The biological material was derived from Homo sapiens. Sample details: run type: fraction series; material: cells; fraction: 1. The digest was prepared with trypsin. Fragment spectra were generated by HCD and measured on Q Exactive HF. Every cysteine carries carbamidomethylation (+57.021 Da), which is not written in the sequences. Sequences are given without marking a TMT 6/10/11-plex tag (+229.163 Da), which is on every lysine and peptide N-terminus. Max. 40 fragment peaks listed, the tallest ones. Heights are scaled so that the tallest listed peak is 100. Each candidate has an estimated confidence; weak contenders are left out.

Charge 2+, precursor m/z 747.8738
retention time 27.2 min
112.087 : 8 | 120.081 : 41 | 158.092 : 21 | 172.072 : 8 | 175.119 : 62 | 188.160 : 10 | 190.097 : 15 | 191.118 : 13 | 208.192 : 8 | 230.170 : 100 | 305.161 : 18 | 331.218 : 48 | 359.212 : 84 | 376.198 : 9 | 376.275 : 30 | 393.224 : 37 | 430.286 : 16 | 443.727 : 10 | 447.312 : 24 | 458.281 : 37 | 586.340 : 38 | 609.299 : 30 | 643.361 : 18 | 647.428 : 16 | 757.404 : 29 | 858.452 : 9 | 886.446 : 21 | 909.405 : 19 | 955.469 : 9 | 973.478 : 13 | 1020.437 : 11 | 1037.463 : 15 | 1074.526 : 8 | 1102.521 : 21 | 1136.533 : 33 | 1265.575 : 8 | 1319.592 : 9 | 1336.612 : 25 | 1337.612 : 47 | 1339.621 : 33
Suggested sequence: EVQGNESEAFR, probability 0.99
Molecular formula: C60[13C]4H100N17[15N]O23 | Theoretical neutral mass: 1493.7313 Da | Share of listed intensity explained: 75% | Cleavages seen: 9 of 10 | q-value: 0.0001 | From protein: Villin-1 (VIL1, P09327) | Taxon: Homo sapiens
Peak identities: 112.087: imm(R-17) | 120.081: imm(F) | 158.092: y1-17 | 172.072: internal-GN | 175.119: y1 | 230.170: intact tag | 305.161: y2-17 | 331.218: a1 | 359.212: b1 | 376.198: y3-17 | 393.224: y3 | 430.286: a2 | 458.281: b2 | 586.340: b3 | 609.299: y5 | 643.361: b4 | 757.404: b5 | 858.452: a6 | 886.446: b6 | 909.405: y8 | 955.469: b7-18 | 973.478: b7 | 1020.437: y9-17 | 1037.463: y9 | 1074.526: a8 | 1102.521: b8 | 1136.533: y10